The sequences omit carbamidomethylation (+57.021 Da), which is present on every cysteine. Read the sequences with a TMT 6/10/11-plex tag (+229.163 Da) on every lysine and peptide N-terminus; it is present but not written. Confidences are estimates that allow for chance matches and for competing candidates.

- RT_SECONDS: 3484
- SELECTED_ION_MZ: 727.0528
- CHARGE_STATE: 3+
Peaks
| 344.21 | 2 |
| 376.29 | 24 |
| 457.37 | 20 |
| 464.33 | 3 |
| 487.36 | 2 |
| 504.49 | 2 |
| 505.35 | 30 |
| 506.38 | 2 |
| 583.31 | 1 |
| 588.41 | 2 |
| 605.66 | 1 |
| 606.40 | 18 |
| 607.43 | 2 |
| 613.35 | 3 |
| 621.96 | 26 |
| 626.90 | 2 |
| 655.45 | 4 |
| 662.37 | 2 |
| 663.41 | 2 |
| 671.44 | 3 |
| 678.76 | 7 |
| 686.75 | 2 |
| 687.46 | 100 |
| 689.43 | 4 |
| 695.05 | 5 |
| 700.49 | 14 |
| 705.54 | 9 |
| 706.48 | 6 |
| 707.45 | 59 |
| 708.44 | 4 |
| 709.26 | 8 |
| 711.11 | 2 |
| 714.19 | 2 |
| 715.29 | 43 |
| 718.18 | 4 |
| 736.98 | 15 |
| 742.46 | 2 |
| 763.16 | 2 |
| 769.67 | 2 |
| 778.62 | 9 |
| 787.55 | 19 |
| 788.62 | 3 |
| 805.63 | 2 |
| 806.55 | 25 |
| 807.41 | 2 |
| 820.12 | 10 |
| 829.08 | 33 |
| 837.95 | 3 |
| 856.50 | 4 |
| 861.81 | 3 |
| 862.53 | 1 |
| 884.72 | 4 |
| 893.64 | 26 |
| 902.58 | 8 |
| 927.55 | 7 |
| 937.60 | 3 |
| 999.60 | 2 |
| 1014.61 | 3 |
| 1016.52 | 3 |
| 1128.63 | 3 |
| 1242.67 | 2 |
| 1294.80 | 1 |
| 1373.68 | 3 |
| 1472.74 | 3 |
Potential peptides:
1. NIPTSNASNNMVTTEK (prob. 99%)
Mods: only the fixed ones
Calculated mass: 2178.1356 Da
Precursor mass error: +0.4 ppm
Cleavages seen: 14 of 15
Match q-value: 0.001
Source protein: Double-stranded RNA-specific adenosine deaminase (ADAR, P55265)
Protein's organism: Homo sapiens
Specificity: one end was not made by the enzyme
Peaks accounted for: 687.46 (b11 2+) | 707.45 (y4) | 829.08 (b14-H2O 2+) | 505.35 (y2) | 621.96 (b10 2+) | 893.64 (b15-H2O 2+) | 806.55 (y5) | 376.29 (y1) | 457.37 (b2) | 787.55 (b13 2+) | 606.40 (y3) | 736.98 (b12 2+) | 778.62 (b13-H2O 2+) | 902.58 (b15 2+) | 927.55 (b7) | 655.45 (b4) | 689.43 (y4-H2O) | 856.50 (b6) | 708.44 (y4 13C) | 837.95 (b14 2+) | 1128.63 (b9) | 1014.61 (b8) | 1472.74 (b12) | 937.60 (y6) | 1373.68 (b11) | 807.41 (y5 13C) | 626.90 (y9 2+) | 742.46 (b5) | 344.21 (b1) | 607.43 (y3 13C) | 1242.67 (b10) | 506.38 (y2 13C)

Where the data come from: The origin of the sample is Homo sapiens. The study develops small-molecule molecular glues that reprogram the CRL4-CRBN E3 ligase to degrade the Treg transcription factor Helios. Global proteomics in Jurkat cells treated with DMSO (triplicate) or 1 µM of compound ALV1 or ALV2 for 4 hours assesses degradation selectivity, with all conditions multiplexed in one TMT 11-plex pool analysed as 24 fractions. Proteins were cut into peptides with trypsin. Instrument used: Orbitrap Fusion Lumos. Fragmentation used: CID. Low-resolution MS/MS; allow 0.5 m/z on fragment masses.